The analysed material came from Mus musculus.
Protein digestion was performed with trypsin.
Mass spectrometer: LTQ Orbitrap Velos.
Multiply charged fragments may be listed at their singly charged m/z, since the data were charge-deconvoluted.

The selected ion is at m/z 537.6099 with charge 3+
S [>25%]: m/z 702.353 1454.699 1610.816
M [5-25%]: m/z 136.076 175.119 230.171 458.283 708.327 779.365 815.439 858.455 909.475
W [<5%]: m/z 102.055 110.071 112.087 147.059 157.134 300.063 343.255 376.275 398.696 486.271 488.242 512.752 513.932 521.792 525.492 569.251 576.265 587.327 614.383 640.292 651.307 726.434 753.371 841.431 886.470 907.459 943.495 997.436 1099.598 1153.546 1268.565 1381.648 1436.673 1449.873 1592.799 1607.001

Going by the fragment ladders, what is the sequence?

Precursor m/z = 537.6099, charge = 3+, neutral mass = 1609.808 Da.

In the y series, reading runs from the C-terminus and begins at water plus a proton (19.018):
y1 175.119: +156.101 = R
y? 909.475: +734.356 = a gap, left open
y? 1153.546: +244.071 = perhaps D + E, or M(+15.99) + P (order unknown)
y? 1268.565: +115.019 = D
From: last y ion; to: whole peptide (MH+); difference: 342.25 = L/I with the terminal +229.16

The b ladder begins at 1.007 (a proton) and is read from the N-terminus:
b1 343.255: +342.248 = L/I with the terminal +229.16
b2 458.283: +115.028 = D
b3 587.327: +129.044 = E
b4 702.353: +115.026 = D
b5 815.439: +113.086 = L/I
b6 886.470: +71.031 = A
b7 943.495: +57.025 = G

Joining the ladders at b 943.495 and y 175.119: 493.21 = a gap, left open

What the steps support is [TMT6plex]-LDEDLAG[493.21]R; they leave the rest open. Leu and Ile weigh the same, so both are written L.

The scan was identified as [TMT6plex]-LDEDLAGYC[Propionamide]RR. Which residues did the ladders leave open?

- YC[Propionamide]R: calculated 493.211, observed 493.21
The peptide's calculated mass is 1609.809 Da.

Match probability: 99%
Labelled peaks: 102.055 -> immonium E, 112.087 -> immonium R-NH3, 136.076 -> immonium Y, 175.119 -> y1, 230.171 -> whole tag, 343.255 -> b1, 398.696 -> y6²⁺, 458.283 -> b2, 488.242 -> y3-NH3, 512.752 -> y8²⁺, 587.327 -> b3, 651.307 -> y4-NH3, 702.353 -> b4, 708.327 -> y5-NH3, 779.365 -> y6-NH3, 815.439 -> b5, 886.470 -> b6, 909.475 -> y7, 943.495 -> b7, 1153.546 -> y9, 1268.565 -> y10, 1610.816 -> parent